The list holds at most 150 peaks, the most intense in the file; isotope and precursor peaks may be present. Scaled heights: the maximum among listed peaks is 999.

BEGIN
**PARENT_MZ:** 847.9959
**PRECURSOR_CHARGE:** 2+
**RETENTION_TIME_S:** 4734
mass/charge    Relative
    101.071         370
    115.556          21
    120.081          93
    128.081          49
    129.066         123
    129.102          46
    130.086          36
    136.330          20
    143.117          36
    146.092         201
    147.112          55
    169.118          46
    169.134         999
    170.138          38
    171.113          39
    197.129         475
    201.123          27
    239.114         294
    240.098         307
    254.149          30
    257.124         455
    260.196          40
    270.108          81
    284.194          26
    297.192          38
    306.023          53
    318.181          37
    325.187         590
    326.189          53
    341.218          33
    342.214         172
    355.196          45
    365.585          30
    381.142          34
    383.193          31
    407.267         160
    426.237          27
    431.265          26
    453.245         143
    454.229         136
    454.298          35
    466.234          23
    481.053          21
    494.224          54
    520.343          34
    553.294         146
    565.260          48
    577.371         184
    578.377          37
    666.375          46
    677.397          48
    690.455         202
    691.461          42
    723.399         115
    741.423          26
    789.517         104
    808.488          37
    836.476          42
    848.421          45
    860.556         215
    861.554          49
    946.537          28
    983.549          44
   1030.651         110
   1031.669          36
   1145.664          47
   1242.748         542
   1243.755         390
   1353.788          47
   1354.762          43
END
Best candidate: [Delta:H(2)C(2)]-AVQQPDGLAVLGIFLK [high]
Modifications: an acetaldehyde adduct on the N-terminus; Calculated mass: 1693.9767 Da; Precursor mass error: +0.3 ppm; Matched intensity: 74%; Backbone bonds with an ion: 12 of 15; Organism: Homo sapiens; Measured neutral mass: 1693.977 Da; Order not fixed by the main ion series: A1-V2, P5-D6, G7-L8
Fragment assignments:
147.112  y1
260.196  y2
407.267  y3
520.343  y4
577.371  y5
690.455  y6
789.517  y7
860.556  y8
1030.651  y10
1242.748  y12
197.129  b2
325.187  b3
453.245  b4
129.102  y1-H2O
130.086  y1-NH3
1353.788  y13-NH3
677.397  y13-NH3++
741.423  y14-NH3++
169.134  a2
297.192  a3
143.117  internal GL-CO
171.113  internal GL
257.124  internal QQ
270.108  internal PDG
284.194  internal LAV
318.181  internal GIF
341.218  internal GLAV
383.193  internal PDGL
431.265  internal LGIF
454.229  internal PDGLA
553.294  internal PDGLAV
101.071  immonium Q
120.081  immonium F
170.138  a2 iso1
326.189  b3 iso1
578.377  y5 iso1
691.461  y6 iso1
861.554  y8 iso1
1243.755  y12 iso1

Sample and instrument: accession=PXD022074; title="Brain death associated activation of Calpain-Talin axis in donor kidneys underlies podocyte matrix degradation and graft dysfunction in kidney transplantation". Taxonomy: Homo sapiens. Conditions of this sample: run type: fraction series; material: kidney cortex biopsy, pooled; fraction: gel slice 17. Digestion was done with trypsin. Tandem mass spectra were obtained on Q Exactive HF.